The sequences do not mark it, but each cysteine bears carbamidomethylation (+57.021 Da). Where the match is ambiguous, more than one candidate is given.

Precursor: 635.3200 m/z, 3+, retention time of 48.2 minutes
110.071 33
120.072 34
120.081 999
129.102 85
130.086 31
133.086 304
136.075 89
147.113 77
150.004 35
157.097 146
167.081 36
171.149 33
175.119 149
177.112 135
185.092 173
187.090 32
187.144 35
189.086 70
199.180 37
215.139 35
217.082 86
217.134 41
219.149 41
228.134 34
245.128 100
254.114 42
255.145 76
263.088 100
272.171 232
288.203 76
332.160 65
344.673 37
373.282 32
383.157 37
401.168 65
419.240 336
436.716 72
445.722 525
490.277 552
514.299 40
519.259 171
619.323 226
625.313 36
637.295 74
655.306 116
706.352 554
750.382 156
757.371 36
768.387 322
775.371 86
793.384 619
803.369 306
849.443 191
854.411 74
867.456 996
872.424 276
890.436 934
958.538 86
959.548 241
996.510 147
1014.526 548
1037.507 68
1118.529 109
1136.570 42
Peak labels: y1 +R 175.119 | y2 +P 272.171 | y3 +F 419.240 | y4 +A 490.277 | y5 +E 619.323 | y6 +S 706.352 | y7 +S 793.384 | y8 +P 890.436 | y8^2+ 445.722 | y9 +F 1037.507 | y9^2+ 519.259 | y10 +V 1136.570 | b2 +DT 217.082 | b6 655.306 | b7 +L 768.387 | b8 +V 867.456 | b9 +F 1014.526 | y2-NH3 255.145 | y6-H2O^2+ 344.673 | y7-H2O 775.371 | y8-H2O 872.424 | y8-H2O^2+ 436.716 | b6-H2O 637.295 | b7-H2O 750.382 | b8-H2O 849.443 | b9-H2O 996.510 | a2 189.086 | internal-PS-CO 157.097 | internal-PS-H2O 167.081 | internal-PS 185.092 | internal-TL-CO 187.144 | internal-TL 215.139 | internal-FP-CO 217.134 | internal-FP 245.128 | internal-FPS 332.160 | internal-PSSE 401.168 | H immonium 110.071 | F immonium 120.081
Assignment: DTLSHTLVFPSSEAFPR 99%
Modified residues: none; Molecular formula: C86H130N22O27; Share of listed intensity explained: 81%; Bond coverage: 12 of 16; Protein: tRNA wybutosine-synthesizing protein 4 (LCMT2, O60294); Position in protein: 315-331; Precursor neutral mass: 1902.938 Da

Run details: The biological source of the sample is Homo sapiens. How were the ions fragmented? By HCD.